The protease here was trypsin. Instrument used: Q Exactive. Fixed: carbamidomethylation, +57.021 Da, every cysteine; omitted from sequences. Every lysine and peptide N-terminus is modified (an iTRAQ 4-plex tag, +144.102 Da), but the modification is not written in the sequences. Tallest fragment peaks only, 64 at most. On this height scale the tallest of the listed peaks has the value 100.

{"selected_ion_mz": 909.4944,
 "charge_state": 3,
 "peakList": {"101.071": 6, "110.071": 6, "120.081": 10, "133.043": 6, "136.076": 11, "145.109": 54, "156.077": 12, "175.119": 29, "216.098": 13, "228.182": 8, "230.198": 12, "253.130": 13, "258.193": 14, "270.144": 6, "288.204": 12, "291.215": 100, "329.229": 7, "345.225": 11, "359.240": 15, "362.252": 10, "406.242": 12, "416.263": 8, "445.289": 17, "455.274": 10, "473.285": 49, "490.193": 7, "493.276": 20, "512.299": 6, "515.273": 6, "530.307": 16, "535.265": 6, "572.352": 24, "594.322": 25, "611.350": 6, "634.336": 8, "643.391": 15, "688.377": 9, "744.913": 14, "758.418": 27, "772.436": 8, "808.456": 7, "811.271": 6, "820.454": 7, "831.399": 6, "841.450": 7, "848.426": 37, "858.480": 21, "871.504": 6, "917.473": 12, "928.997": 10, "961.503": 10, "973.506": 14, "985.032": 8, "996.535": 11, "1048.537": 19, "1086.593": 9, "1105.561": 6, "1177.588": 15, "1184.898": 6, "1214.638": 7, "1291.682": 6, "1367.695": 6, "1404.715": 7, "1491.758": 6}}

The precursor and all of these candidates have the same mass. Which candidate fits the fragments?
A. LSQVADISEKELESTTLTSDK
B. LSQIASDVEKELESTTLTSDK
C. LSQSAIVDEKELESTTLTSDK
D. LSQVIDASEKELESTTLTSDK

Candidate A: LSQVADISEKELESTTLTSDK. In terms of matched b and y ions, the counts are 17 for A, 12 for B, 12 for C and 14 for D.

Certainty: very high
Ion assignments:
  101.071 Imm-Q
  145.109 whole tag
  216.098 int(SQ)
  230.198 a1+
  258.193 b1+
  291.215 y1+
  345.225 b2+
  406.242 y2+
  445.289 a3+
  455.274 b3-H2O+
  473.285 b3+
  493.276 y3+
  572.352 b4+
  594.322 y4+
  643.391 b5+
  744.913 b11++
  758.418 b6+
  808.456 y6+
  820.454 y12++
  871.504 b7+
  985.032 y15++
  996.535 y8+
  1367.695 y11+